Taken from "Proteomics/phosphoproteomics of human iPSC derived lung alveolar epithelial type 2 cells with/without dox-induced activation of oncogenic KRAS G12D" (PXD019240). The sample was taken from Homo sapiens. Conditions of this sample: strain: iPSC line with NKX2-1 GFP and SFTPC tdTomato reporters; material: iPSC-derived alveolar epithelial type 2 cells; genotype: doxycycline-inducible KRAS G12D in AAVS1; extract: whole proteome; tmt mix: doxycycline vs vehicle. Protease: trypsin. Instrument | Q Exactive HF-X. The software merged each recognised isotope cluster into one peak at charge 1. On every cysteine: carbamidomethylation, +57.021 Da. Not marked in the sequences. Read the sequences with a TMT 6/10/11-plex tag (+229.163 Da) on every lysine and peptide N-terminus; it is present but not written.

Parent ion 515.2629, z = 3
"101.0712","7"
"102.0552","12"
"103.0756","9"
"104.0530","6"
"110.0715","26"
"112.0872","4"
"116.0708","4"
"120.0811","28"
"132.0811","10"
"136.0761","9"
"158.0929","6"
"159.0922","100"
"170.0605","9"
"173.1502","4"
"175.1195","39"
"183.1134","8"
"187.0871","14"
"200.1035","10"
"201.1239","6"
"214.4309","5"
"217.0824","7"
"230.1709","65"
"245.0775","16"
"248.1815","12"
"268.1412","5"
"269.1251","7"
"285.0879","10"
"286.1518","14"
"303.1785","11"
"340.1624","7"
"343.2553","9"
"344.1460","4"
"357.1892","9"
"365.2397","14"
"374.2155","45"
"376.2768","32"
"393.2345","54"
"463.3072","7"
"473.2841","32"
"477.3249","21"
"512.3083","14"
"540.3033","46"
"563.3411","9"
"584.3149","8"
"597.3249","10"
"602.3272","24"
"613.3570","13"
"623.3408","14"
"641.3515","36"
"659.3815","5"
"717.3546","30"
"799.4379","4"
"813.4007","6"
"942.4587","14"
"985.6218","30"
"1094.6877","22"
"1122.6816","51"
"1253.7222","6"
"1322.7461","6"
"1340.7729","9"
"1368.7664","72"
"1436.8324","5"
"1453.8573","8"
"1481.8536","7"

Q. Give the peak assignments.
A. 159.0922: imm W, 230.1709: intact tag, 393.2345: b1, 540.3033: b2, 374.2155: y3, 175.1195: y1, 641.3515: b3, 473.2841: y4, 717.3546: y6, 120.0811: imm F, 602.3272: y5, 245.0775: int. DE, 623.3408: b3-H2O, 942.4587: b5, 512.3083: a2, 286.1518: y2-NH3, 365.2397: a1, 613.3570: a3, 102.0552: imm E, 303.1785: y2, 200.1035: int. AQ, 136.0761: imm Y, 357.1892: y3-NH3, 584.3149: y5-H2O, 217.0824: int. DE-CO, 101.0712: imm Q, 158.0929: y1-NH3, 112.0872: imm R-NH3, 344.1460: int. DEV

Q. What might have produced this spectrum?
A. YFTWDEVAQR (confident)

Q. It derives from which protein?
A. Acyl-CoA (8-3)-desaturase (FADS1, O60427), residues 19 to 28.

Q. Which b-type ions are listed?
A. b1, b2, b3 and b5.

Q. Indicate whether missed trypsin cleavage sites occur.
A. Zero missed sites.